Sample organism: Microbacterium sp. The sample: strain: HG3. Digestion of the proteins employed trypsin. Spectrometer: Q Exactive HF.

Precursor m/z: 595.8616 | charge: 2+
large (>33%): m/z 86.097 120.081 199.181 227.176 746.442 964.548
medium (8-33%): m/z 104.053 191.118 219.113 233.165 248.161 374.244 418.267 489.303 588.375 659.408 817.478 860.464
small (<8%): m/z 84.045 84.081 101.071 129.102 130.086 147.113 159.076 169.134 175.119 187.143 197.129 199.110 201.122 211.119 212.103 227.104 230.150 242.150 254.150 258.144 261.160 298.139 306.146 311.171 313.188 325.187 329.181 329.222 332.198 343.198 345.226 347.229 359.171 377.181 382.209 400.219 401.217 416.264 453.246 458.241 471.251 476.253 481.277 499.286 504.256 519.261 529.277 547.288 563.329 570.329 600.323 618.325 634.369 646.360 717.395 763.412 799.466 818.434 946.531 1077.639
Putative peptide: ILFASAVAAVTK 99%
Molecular formula: C56H95N13O15
Matched intensity: 82%
Neutral mass: 1189.709 Da
Residues whose order the peaks leave open: none
Fragment matches: 147.113 y1; 248.161 y2; 347.229 y3; 418.267 y4; 489.303 y5; 588.375 y6; 659.408 y7; 746.442 y8; 817.478 y9; 964.548 y10; 1077.639 y11; 227.176 b2; 374.244 b3; 129.102 y1-H2O; 130.086 y1-NH3; 230.150 y2-H2O; 329.222 y3-H2O; 799.466 y9-H2O; 946.531 y10-H2O; 199.181 a2; 159.076 internal AS; 191.118 internal FA-CO; 201.122 internal VT; 219.113 internal FA; 233.165 internal LF-CO; 242.150 internal AVA; 258.144 internal SAV; 261.160 internal LF; 306.146 internal FAS; 313.188 internal AVAA; 329.181 internal ASAV; 332.198 internal LFA; 343.198 internal AAVT; 377.181 internal FASA; 84.081 immonium K-NH3; 86.097 immonium L/I; 120.081 immonium F